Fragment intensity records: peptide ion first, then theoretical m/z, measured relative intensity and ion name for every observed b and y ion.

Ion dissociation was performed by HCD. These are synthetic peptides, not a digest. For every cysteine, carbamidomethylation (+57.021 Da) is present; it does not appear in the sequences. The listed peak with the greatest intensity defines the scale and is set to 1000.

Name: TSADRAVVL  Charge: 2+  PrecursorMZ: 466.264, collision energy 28
(132.102, 338) y1
(189.087, 195) b2
(231.170, 330) y2
(260.124, 4) b3
(266.130, 2) b5++
(301.648, 69) b6++
(330.239, 3) y3
(351.182, 206) b7++
(372.224, 2) y7++
(375.151, 5) b4
(400.717, 67) b8++
(415.740, 4) y8++
(531.252, 33) b5
(557.377, 27) y5
(602.289, 171) b6
(672.404, 97) y6
(701.358, 1000) b7
(743.441, 459) y7
(800.426, 468) b8
(830.473, 140) y8

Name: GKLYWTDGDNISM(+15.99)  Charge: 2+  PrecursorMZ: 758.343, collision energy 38
(166.053, 823) y1
(186.124, 174) b2
(253.085, 1000) y2
(299.208, 135) b3
(366.169, 18) y3
(462.271, 119) b4
(648.350, 78) b5
(749.398, 53) b6
(864.425, 37) b7
(921.446, 11) b8
(1036.473, 53) b9
(1150.516, 104) b10
(1263.600, 16) b11

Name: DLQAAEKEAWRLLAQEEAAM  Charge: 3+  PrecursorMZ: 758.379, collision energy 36
(150.058, 1000) y1
(221.095, 506) y2
(229.118, 153) b2
(292.133, 41) y3
(357.177, 250) b3
(421.175, 9) y4
(428.214, 204) b4
(443.219, 12) b8++
(478.738, 5) b9++
(499.251, 125) b5
(550.218, 4) y5
(628.294, 62) b6
(649.828, 50) b11++
(706.370, 38) b12++
(756.389, 9) b7
(762.912, 137) b13++
(798.431, 130) b14++
(862.460, 211) b15++
(885.431, 33) b8
(926.981, 287) b16++
(956.468, 23) b9
(991.503, 319) b17++
(1027.021, 147) b18++
(1062.540, 38) b19++
(1298.649, 9) b11

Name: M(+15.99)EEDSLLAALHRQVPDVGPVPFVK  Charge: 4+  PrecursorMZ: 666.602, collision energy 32
(147.113, 251) y1
(197.128, 90) y3++
(246.181, 145) y2
(277.085, 227) b2
(343.715, 204) y6++
(372.226, 119) y7++
(393.250, 37) y3
(406.128, 103) b3
(490.302, 1000) y4
(504.249, 39) b13+++
(521.155, 56) b4
(527.800, 215) y10++
(563.326, 37) y15+++
(589.371, 85) y5
(607.965, 131) b16+++
(608.187, 56) b5
(610.684, 82) y17+++
(648.379, 122) y18+++
(659.995, 64) b18+++
(686.074, 93) y19+++
(686.424, 457) y6
(692.346, 55) b19+++
(715.084, 47) y20+++
(719.414, 117) y13++
(721.271, 102) b6
(743.445, 505) y7
(753.427, 110) y21+++
(755.870, 68) b13++
(787.944, 423) y14++
(796.441, 209) y22+++
(805.404, 148) b14++
(839.455, 88) y23+++
(842.513, 244) y8
(844.486, 198) y15++
(880.004, 287) y16++
(911.444, 81) b16++
(915.523, 424) y17++
(957.540, 145) y9
(972.065, 108) y18++
(989.489, 103) b18++
(1054.593, 393) y10
(1087.549, 67) b20++

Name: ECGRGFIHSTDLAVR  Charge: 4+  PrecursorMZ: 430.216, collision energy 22
(137.597, 22) y2++
(173.116, 135) y3++
(175.119, 119) y1
(229.658, 69) y4++
(274.187, 788) y2
(337.695, 24) y6++
(345.224, 1000) y3
(457.921, 22) y12+++
(458.309, 97) y4
(476.928, 394) y13+++
(479.222, 44) b8++
(506.283, 56) y9++
(530.272, 178) y14+++
(573.336, 81) y5
(608.328, 97) y11++
(630.775, 125) b11++
(674.383, 59) y6
(687.317, 52) b12++
(761.415, 22) y7

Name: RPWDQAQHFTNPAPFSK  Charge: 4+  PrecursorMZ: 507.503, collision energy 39
(147.113, 329) y1
(234.145, 701) y2
(239.637, 101) y4++
(254.161, 130) b2
(377.685, 33) b6++
(381.213, 284) y3
(440.240, 50) b3
(478.266, 1000) y4
(510.244, 620) b8++
(549.303, 61) y5
(555.267, 218) b4
(583.778, 343) b9++
(634.302, 342) b10++
(646.356, 53) y6
(683.326, 197) b5
(691.323, 531) b11++
(754.363, 133) b6
(882.422, 604) b7
(1019.481, 135) b8

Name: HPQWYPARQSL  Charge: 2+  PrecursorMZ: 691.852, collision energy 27
(110.071, 249) immonium H
(219.134, 27) y2
(235.119, 820) b2
(336.195, 26) y6++
(363.178, 48) b3
(518.759, 20) b8++
(549.257, 47) b4
(623.322, 1000) y10++
(626.305, 134) b10++
(671.383, 339) y6
(712.320, 94) b5
(834.447, 218) y7
(1020.526, 593) y8
(1148.585, 717) y9
(1245.637, 297) y10

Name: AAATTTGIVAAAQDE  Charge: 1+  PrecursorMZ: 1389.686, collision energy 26
(143.081, 9) b2
(214.119, 10) b3
(315.166, 36) b4
(391.146, 101) y3
(416.214, 44) b5
(462.183, 80) y4
(517.262, 52) b6
(533.220, 96) y5
(574.283, 263) b7
(604.257, 199) y6
(687.367, 777) b8
(703.326, 451) y7
(786.436, 1000) b9
(816.410, 58) y8
(857.473, 885) b10
(873.431, 140) y9
(928.510, 810) b11
(974.479, 109) y10
(999.547, 409) b12
(1075.527, 60) y11
(1127.605, 165) b13
(1176.574, 49) y12
(1242.632, 126) b14
(1247.611, 28) y13

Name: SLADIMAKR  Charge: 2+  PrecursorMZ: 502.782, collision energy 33
(175.119, 353) y1
(201.123, 474) b2
(272.160, 51) b3
(303.214, 30) y2
(309.691, 54) y5++
(367.205, 53) y6++
(374.251, 113) y3
(387.187, 101) b4
(402.723, 175) y7++
(459.265, 71) y8++
(500.271, 15) b5
(505.292, 375) y4
(618.376, 281) y5
(733.403, 461) y6
(804.440, 1000) y7

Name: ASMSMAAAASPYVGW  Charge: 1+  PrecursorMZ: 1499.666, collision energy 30
(205.097, 158) y1
(262.119, 192) y2
(290.117, 112) b3
(361.187, 141) y3
(377.149, 125) b4
(508.189, 149) b5
(524.250, 89) y4
(579.227, 276) b6
(621.303, 1000) y5
(650.264, 272) b7
(708.335, 324) y6
(721.301, 349) b8
(792.338, 137) b9
(879.370, 163) b10

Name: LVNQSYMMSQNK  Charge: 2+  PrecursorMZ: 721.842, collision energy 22
(147.113, 307) y1
(213.160, 462) b2
(261.156, 256) y2
(327.203, 294) b3
(476.246, 396) y4
(607.287, 298) y5
(615.766, 1000) y10++
(738.327, 330) y6
(901.391, 452) y7
(988.423, 724) y8
(1116.481, 238) y9
(1230.524, 789) y10

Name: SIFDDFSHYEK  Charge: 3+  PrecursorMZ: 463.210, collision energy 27
(147.113, 60) y1
(201.123, 175) b2
(276.155, 30) y2
(288.642, 4) y4++
(332.158, 5) y5++
(348.192, 6) b3
(405.693, 40) y6++
(439.219, 64) y3
(463.206, 111) y7++
(520.720, 207) y8++
(576.278, 59) y4
(594.254, 1000) y9++
(650.796, 13) y10++
(663.310, 154) y5
(810.378, 114) y6
(925.405, 223) y7
(1040.432, 177) y8
(1187.500, 5) y9

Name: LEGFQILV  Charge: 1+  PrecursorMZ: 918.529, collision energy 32
(231.170, 106) y2
(243.134, 810) b2
(300.155, 970) b3
(447.224, 458) b4
(472.313, 33) y4
(575.282, 1000) b5
(688.366, 450) b6
(801.451, 60) b7